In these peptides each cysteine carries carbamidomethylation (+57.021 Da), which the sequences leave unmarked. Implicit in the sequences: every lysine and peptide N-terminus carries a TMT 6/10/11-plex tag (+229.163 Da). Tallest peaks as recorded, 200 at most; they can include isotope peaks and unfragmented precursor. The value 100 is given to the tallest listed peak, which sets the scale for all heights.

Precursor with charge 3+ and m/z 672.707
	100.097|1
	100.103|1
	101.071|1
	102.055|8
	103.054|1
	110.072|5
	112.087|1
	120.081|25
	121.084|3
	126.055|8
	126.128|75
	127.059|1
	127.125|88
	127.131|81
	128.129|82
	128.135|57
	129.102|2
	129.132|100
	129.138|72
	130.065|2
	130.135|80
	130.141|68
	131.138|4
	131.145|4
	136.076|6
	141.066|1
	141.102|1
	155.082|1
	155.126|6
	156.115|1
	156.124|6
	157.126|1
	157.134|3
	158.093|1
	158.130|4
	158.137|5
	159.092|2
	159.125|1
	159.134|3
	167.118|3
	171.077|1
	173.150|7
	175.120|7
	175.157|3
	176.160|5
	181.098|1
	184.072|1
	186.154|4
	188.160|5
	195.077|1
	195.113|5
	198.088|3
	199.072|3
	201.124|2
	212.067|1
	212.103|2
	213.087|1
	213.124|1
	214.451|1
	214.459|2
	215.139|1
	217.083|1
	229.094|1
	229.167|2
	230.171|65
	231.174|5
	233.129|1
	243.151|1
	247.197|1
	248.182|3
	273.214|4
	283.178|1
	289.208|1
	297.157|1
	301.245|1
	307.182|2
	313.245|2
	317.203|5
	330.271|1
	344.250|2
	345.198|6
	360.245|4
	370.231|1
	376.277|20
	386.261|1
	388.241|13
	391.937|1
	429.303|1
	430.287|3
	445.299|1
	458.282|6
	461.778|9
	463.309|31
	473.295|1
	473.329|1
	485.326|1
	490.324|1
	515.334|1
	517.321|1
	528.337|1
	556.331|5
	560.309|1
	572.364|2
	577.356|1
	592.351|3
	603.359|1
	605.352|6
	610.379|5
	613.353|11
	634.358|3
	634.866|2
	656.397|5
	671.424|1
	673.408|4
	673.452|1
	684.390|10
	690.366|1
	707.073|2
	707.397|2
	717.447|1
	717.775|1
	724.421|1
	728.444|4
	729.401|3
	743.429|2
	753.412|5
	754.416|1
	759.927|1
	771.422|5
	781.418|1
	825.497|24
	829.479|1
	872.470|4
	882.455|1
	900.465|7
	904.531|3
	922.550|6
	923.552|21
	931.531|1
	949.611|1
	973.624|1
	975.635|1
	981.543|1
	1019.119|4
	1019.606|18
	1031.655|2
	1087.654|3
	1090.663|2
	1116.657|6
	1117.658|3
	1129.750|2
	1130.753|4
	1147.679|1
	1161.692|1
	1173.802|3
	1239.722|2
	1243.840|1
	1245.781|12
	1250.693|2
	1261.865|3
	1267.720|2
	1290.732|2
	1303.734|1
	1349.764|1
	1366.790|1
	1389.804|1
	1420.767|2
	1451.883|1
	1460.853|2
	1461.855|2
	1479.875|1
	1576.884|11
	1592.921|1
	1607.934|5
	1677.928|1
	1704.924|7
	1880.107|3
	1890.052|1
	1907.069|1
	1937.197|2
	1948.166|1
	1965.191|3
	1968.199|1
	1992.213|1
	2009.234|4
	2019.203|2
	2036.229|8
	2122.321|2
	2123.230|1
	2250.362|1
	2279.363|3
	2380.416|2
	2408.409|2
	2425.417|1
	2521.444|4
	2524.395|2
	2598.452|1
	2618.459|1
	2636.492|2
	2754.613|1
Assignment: SAPAGASEPPPPGGVGLGIR
Posterior probability: 99%
Alternatives: n/a
Modified residues: only the fixed ones
Molecular formula: C86[13C]4H147N24[15N]O27
Calculated monoisotopic mass: 2015.1003 Da
Intensity explained: 68%
Cleavages seen: 13 of 19
Observed mass: 2015.099 Da
Residues the ladder does not order: P3-A4, G13-V15, G16-I19
Annotated peaks: 102.055 = imm(E) | 112.087 = imm(R-NH3) | 126.128 = tag reporter | 127.125 = tag reporter | 127.131 = tag reporter | 128.129 = tag reporter | 128.135 = tag reporter | 129.132 = tag reporter | 129.138 = tag reporter | 130.135 = tag reporter | 130.141 = tag reporter | 131.138 = tag reporter | 131.145 = tag reporter | 158.093 = y1-NH3 | 175.120 = y1 | 212.103 = PGG internal | 230.171 = intact tag | 231.174 = intact tag iso1 | 289.208 = a1 | 297.157 = APAG internal | 317.203 = b1 | 360.245 = a2 | 370.231 = b2-H2O | 388.241 = b2 | 461.778 = y10(2+) | 515.334 = y5 | 528.337 = a4 | 556.331 = b4 | 613.353 = b5 | 656.397 = a6 | 684.390 = b6 | 728.444 = y8 | 743.429 = a7 | 753.412 = b7-H2O | 754.416 = b7-H2O iso1 | 771.422 = b7 | 825.497 = y9 | 872.470 = a8 | 882.455 = b8-H2O | 900.465 = b8 | 922.550 = y10 | 1019.606 = y11 | 1116.657 = y12 | 1117.658 = y12 iso1

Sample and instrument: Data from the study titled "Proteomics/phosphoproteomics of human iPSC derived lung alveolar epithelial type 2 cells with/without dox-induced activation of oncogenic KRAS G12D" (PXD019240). The sample is from Homo sapiens. The sample: strain: iPSC line with NKX2-1 GFP and SFTPC tdTomato reporters; material: iPSC-derived alveolar epithelial type 2 cells; genotype: doxycycline-inducible KRAS G12D in AAVS1; extract: whole proteome; tmt mix: doxycycline vs vehicle. The peptides result from digestion with trypsin. These spectra were measured on Q Exactive HF-X. The peak lists were processed by MaxQuant, which moves fragments of known charge to their 1+ m/z.